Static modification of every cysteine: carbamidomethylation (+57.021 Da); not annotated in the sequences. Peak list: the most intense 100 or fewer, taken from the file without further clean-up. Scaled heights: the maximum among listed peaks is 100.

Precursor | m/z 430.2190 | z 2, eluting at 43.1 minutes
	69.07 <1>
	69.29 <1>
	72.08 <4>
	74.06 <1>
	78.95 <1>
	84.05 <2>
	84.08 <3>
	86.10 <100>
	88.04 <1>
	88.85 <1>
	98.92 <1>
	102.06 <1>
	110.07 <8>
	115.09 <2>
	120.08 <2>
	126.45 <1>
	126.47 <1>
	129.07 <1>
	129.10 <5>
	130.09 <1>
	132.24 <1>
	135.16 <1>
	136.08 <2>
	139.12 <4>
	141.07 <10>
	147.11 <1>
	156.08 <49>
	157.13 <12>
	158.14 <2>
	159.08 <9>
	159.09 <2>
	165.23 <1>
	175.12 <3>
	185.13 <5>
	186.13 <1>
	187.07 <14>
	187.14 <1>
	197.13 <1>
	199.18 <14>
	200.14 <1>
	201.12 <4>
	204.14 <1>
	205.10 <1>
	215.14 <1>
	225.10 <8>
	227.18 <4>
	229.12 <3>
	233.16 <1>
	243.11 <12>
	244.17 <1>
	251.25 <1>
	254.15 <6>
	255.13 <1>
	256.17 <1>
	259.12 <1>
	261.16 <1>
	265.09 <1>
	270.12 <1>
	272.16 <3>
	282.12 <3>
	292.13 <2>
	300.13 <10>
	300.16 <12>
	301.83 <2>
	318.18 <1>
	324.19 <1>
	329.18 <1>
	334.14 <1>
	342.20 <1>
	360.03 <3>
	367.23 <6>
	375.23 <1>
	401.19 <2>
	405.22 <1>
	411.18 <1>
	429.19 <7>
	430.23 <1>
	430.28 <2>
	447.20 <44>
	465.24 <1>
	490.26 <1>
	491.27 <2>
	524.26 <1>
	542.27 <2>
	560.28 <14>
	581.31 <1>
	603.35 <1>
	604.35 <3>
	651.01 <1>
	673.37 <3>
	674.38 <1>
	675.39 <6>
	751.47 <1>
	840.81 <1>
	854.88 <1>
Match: ADLIFGSH [near certain, 99%]
Monoisotopic mass: 858.4236 Da
Share of listed intensity explained: 74%
Cleavages seen: 6 of 7
Precursor neutral mass: 858.423 Da
Cleavage: one end was not made by the enzyme
What each peak is:
* 156.08 = y1
* 243.11 = y2
* 300.13 = y3
* 447.20 = y4
* 560.28 = y5
* 673.37 = y6
* 187.07 = b2
* 300.16 = b3
* 225.10 = y2-H2O
* 282.12 = y3-H2O
* 429.19 = y4-H2O
* 542.27 = y5-H2O
* 159.08 = a2
* 272.16 = a3
* 199.18 = int. LI-CO
* 201.12 = int. DL-CO
* 205.10 = int. FG
* 227.18 = int. LI
* 229.12 = int. DL
* 233.16 = int. IF-CO
* 261.16 = int. IF
* 292.13 = int. FGS
* 318.18 = int. IFG
* 342.20 = int. DLI
* 405.22 = int. IFGS
* 86.10 = immonium L/I
* 88.04 = immonium D
* 110.07 = immonium H
* 120.08 = immonium F

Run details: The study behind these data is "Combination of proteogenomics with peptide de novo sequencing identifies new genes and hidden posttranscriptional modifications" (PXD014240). Sample organism: Sordaria macrospora. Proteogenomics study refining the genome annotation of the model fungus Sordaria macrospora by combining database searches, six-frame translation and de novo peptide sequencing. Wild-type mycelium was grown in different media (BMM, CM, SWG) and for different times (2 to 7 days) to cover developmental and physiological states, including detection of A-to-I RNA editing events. Protein cleavage by trypsin.